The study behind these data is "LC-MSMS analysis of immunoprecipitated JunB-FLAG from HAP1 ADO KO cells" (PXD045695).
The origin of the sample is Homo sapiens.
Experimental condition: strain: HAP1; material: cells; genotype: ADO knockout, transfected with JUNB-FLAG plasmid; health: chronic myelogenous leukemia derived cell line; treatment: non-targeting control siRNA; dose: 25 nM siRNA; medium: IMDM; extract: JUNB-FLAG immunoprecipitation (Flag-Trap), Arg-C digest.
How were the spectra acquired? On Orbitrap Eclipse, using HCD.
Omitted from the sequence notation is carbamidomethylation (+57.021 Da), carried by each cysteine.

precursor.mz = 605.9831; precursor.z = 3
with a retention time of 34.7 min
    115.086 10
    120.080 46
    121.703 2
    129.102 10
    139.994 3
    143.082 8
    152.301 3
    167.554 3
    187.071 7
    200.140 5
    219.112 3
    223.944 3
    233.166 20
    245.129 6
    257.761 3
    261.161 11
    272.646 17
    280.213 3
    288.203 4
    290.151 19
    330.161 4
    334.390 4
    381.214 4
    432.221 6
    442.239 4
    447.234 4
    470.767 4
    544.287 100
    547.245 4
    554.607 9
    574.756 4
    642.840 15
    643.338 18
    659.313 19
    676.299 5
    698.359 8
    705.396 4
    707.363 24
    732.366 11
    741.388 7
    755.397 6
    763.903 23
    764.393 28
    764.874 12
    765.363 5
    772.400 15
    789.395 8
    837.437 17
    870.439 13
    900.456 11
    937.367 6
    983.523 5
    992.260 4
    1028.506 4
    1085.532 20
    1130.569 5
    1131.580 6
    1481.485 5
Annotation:
447.23: y4
544.29: y5 +P
272.65: y5²⁺
659.31: y6 +D
330.16: y6²⁺
772.40: y7 +L
900.46: y9 +GA
1028.51: y10 +Q
1085.53: y11 +G
642.84: y13²⁺ +AK
707.36: y14²⁺ +E
763.90: y15²⁺ +L
837.44: y16²⁺ +F
143.08: b2 +AA
290.15: b3 +F
698.36: y14-H2O²⁺
755.40: y15-NH3²⁺
115.09: a2
200.14: internal-AK
219.11: internal-AF
233.17: internal-FL-CO
261.16: internal-FL
120.08: F immonium
643.34: y13²⁺ 13C
Leading candidate: AAFLEAKGQGALDPNGTR, very strong, 99%
Modifications: none; Molecular formula: C78H126N24O26; Intensity explained: 67%; Cleavages seen: 11 of 17; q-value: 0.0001; Organism: Homo sapiens; Order not fixed by the main ion series: A6-K7, G10-A11, N15-R18